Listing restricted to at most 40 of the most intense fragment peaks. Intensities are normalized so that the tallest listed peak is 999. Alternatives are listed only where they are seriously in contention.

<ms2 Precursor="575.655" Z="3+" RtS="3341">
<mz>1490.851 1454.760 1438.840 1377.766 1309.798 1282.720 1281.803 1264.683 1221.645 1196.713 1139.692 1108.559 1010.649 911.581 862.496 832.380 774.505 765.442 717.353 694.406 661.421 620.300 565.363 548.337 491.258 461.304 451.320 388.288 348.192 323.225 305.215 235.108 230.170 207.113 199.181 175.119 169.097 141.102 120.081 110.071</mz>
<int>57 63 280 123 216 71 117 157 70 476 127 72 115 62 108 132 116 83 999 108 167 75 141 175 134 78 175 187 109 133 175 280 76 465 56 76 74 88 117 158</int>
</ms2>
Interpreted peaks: y1 = 175.119, y4 = 491.258, y5 = 620.300, y6 = 717.353, y7 = 832.380, y8 = 1264.683, y9 = 1377.766, y10 = 1490.851, b2 = 235.108, b3 = 348.192, a2 = 207.113, int K[+304.2071]D = 548.337, int LK[+304.2071]D = 661.421, int LLK[+304.2071]D = 774.505, imm(F) = 120.081, intact tag = 305.215
Suggested sequence: SFLLK[+304.2071]DPETSQR
Confidence: 0.99
Modifications: a TMTpro tag on K5
Formula: C70[13C]7H126N18[15N]2O24
Calculated monoisotopic mass: 1723.9429 Da
Intensity explained: 52%
Backbone bonds with an ion: 8 of 11
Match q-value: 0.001
From protein: Serine hydroxymethyltransferase (Shmt2, A6HQW0)
Position in protein: 487-498
Neutral mass: 1723.943 Da

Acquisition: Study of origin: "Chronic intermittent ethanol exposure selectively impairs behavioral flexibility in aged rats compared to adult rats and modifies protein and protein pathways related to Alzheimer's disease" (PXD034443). Material from Rattus norvegicus was analysed. Protease for the digest: trypsin. Measured on Q Exactive HF.